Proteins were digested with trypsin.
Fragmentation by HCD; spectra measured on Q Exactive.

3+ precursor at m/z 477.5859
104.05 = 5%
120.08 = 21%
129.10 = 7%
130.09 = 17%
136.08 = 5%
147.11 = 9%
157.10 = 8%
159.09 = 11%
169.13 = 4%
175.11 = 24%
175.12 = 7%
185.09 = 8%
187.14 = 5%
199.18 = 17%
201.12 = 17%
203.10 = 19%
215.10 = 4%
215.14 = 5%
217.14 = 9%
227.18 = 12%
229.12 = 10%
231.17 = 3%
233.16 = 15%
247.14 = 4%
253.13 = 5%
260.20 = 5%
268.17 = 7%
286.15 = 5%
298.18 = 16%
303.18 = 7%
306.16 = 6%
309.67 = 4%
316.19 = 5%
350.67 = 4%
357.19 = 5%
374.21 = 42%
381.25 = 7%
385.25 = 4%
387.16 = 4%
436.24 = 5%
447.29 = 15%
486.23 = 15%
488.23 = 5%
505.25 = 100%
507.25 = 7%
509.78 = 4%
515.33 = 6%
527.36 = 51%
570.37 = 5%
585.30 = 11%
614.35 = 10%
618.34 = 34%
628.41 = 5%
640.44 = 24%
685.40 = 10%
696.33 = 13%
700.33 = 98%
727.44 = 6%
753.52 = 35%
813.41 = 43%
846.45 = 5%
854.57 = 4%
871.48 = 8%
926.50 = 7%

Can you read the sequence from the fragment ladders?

The neutral mass is 1429.736 Da for the 3+ precursor at m/z 477.5859.

y series (read from the C-terminus; start 19.018, water plus a proton):
y1 175.12: +156.10 = R
y2 303.18: +128.06 = Q
y3 374.21: +71.03 = A
y4 505.25: +131.04 = M
y5 618.34: +113.09 = L/I
y7 846.45: +228.11 = a gap, perhaps D + L/I, or E + V, or M + P
From the last y ion to the whole peptide (MH+): 584.29 = a gap, left open

For the b series, read from the N-terminus and start from a proton (1.007):
b? 387.16: +386.15 = a gap, left open
b? 486.23: +99.07 = V
b? 585.30: +99.07 = V
b? 700.33: +115.03 = D
b? 813.41: +113.08 = L/I
b? 926.50: +113.09 = L/I

From these steps alone: (386.15 Da)VVDLLMAQR. Mass does not tell L from I, so L stands for either.

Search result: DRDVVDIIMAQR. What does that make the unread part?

Gap 386.15 -> DRD (386.155)
Calculated mass 1429.735 Da; observed 1429.736 Da.

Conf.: confident
Explained peaks: y1 (175.12) | y2 (303.18) | y3 (374.21) | y4 (505.25) | y4++ (253.13) | y5 (618.34) | y5++ (309.67) | y7 (846.45) | b3 (387.16) | b4 (486.23) | b5 (585.30) | b6 (700.33) | b6++ (350.67) | b7 (813.41) | b8 (926.50) | y2-NH3 (286.15) | y3-NH3 (357.19) | y4-NH3 (488.23) | int(II-CO) (199.18) | int(DI-CO) (201.12) | int(DV) (215.10) | int(II) (227.18) | int(DI) (229.12) | M immonium (104.05)